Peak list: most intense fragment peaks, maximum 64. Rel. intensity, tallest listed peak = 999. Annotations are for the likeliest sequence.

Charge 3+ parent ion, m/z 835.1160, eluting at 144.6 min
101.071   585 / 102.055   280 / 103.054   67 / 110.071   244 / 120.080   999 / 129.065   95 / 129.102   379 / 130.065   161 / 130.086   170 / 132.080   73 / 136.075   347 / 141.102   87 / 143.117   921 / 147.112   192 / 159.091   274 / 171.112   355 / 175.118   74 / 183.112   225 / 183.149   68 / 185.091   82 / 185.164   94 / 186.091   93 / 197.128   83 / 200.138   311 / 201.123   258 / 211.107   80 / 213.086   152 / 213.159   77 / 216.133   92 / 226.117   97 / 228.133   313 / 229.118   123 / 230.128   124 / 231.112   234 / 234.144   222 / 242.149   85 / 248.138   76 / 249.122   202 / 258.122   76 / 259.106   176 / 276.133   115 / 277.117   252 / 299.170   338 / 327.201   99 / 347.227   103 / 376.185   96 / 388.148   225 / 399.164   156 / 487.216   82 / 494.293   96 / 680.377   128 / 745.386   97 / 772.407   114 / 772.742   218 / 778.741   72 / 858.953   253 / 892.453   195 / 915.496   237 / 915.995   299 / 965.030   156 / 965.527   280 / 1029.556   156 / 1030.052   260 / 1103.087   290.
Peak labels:
* 101.07 = imm. Q
* 102.06 = imm. E
* 120.08 = imm. F
* 129.10 = y1-H2O
* 130.09 = y1-NH3
* 143.12 = a2
* 147.11 = y1
* 159.09 = imm. W
* 171.11 = b2
* 183.11 = internal-LS-H2O
* 185.09 = internal-PD-CO
* 185.16 = internal-VL-CO
* 200.14 = internal-LN-CO
* 201.12 = internal-LS
* 211.11 = internal-EV-H2O
* 213.09 = internal-PD
* 213.16 = internal-VL
* 216.13 = y2-H2O
* 228.13 = internal-LN
* 229.12 = internal-EV
* 234.14 = y2
* 242.15 = internal-IQ
* 248.14 = internal-QF-CO
* 249.12 = internal-FE-CO
* 259.11 = internal-FE-H2O
* 276.13 = internal-QF
* 277.12 = internal-FE
* 299.17 = b3
* 327.20 = internal-VLN
* 347.23 = y3
* 376.19 = internal-FEV
* 399.16 = internal-PDW
* 494.29 = y4
* 680.38 = y5
* 745.39 = y12^2
* 858.95 = y14^2
* 892.45 = y7
* 915.50 = y15^2
* 916.00 = y15^2+i
* 965.03 = y16^2
* 965.53 = y16^2+i
* 1029.56 = y17^2
* 1030.05 = y17^2+i
* 1103.09 = y18^2
Call: GIQFEVLNINLQNKPDWFLSK (firm, 99%)
Modifications: none
Precursor error: -0.4 ppm
Matched intensity: 80%
Source protein: Glutathione S-transferase omega (Bm17385, A0A0H5SC56)
Taxon: Brugia malayi
Observed mass: 2502.326 Da
Order not fixed by the main ion series: G1-I2, N8-I9, N10-K14, P15-D16

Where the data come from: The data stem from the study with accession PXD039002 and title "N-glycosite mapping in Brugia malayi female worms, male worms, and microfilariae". Organism of origin: Brugia malayi. Sample conditions: material: microfilariae; time: microfilariae; treatment: PNGase F deglycosylation in 18O water; extract: total tryptic peptides (no enrichment). Enzymatic digestion was performed using trypsin. MS2 spectra: HCD, acquired on Q Exactive.